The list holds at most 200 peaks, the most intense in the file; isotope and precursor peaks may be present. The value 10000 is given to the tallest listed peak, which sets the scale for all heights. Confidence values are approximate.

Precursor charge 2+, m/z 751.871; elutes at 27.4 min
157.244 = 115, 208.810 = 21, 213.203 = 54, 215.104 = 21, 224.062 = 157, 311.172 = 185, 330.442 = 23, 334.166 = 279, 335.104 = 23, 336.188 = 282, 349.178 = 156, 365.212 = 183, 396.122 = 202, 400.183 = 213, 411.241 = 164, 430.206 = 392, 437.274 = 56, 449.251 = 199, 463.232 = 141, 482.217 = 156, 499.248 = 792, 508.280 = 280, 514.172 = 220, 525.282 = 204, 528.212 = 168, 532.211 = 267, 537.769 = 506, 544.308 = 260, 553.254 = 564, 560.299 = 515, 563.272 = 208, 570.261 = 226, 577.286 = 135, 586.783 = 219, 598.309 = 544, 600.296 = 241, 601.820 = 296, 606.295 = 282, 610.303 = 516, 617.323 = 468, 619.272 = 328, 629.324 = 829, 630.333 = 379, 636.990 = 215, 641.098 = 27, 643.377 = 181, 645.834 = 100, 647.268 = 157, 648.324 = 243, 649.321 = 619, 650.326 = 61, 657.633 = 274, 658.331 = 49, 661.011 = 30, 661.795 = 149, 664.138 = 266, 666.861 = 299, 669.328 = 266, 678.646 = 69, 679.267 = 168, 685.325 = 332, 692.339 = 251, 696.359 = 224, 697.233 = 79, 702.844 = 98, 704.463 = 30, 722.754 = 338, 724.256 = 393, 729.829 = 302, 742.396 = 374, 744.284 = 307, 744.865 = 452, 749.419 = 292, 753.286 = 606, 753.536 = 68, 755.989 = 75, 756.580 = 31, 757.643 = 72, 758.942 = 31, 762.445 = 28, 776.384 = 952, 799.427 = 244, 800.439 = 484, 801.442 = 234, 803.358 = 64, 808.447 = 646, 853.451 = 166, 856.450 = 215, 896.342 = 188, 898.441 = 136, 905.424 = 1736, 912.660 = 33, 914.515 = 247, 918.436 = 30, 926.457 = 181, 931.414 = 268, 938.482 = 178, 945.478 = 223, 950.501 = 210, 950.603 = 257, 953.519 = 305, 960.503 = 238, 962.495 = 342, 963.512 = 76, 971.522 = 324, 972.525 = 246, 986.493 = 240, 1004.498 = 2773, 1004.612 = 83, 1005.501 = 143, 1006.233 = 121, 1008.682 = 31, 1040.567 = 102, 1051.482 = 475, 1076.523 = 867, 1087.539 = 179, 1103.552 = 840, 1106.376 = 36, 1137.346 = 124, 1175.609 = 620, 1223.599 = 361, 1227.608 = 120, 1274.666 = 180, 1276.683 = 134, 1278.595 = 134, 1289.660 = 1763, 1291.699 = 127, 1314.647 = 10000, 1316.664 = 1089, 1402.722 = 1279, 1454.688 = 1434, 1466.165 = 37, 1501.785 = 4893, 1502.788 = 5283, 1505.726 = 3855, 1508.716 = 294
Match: TSPNVVEQALDSSR (99%)
Mods: none; Elemental formula: C61H103N19O25; Calculated mass: 1501.7372 Da; From protein: NECAP PHear domain-containing protein (PDIGIT_LOCUS2132, A0A9W4U6L1); Organism: Periconia digitata; Termini: one end was not made by the enzyme
What each peak is: 349.178 = y3, 400.183 = b4, 482.217 = b5-NH3, 499.248 = b5, 577.286 = y5, 598.309 = b6, 600.296 = y11-H2O++, 648.324 = y6, 649.321 = y12-NH3++, 692.339 = y13-H2O++, 776.384 = y7, 905.424 = y8, 926.457 = b9, 986.493 = y9-H2O, 1004.498 = y9, 1005.501 = y9 isotope, 1103.552 = y10, 1223.599 = b12-H2O, 1314.647 = y12

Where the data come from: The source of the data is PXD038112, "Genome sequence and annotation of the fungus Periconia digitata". The biological material was derived from Periconia digitata. The sample was digested using trypsin. Mass spectrometer: timsTOF Pro.